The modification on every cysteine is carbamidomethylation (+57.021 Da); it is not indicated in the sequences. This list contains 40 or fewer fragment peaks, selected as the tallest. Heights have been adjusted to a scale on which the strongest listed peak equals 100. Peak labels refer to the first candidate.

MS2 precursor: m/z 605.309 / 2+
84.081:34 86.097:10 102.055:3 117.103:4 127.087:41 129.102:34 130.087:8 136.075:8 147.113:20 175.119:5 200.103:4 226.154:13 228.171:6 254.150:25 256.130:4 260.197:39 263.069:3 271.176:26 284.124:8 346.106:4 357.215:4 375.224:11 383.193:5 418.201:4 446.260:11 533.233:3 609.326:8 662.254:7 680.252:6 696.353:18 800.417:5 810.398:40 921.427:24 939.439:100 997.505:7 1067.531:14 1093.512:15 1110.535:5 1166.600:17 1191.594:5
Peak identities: {"y1": 147.113, "y2": 260.197, "y3": 375.224, "y4": 446.260, "y5": 609.326, "y6": 696.353, "y7": 810.398, "y8": 939.439, "y9": 1110.535, "b2": 271.176, "b7^2": 418.201, "y1-18": 129.102, "y1-17": 130.087, "y3-18": 357.215, "y8-18": 921.427, "y9-17": 1093.512, "b2-17": 254.150, "b3-17": 383.193, "imm K-17": 84.081, "imm L/I": 86.097, "imm E": 102.055, "imm Y": 136.075}
Top candidate: VK(+43.01)ENSYADIK (highly likely)
Mods: carbamylation on K2 | Molecular formula: C52H84N14O19 | Intensity explained: 75% | Cleavages seen: 9 of 9 | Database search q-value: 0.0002 | Species: Pseudomonas aeruginosa

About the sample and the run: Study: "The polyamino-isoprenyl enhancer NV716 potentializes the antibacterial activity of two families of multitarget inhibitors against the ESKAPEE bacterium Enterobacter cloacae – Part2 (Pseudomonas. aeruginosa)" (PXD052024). The biological source of the sample is Pseudomonas aeruginosa BWHPSA046. Conditions of this sample: strain: PAO1; material: total cell lysate; extract: streptavidin enrichment of desthiobiotin-clicked proteins. Peptides were generated by digestion with trypsin. Source instrument: Q Exactive Plus. Fragments with a clear isotope pattern were recalculated as singly charged ions.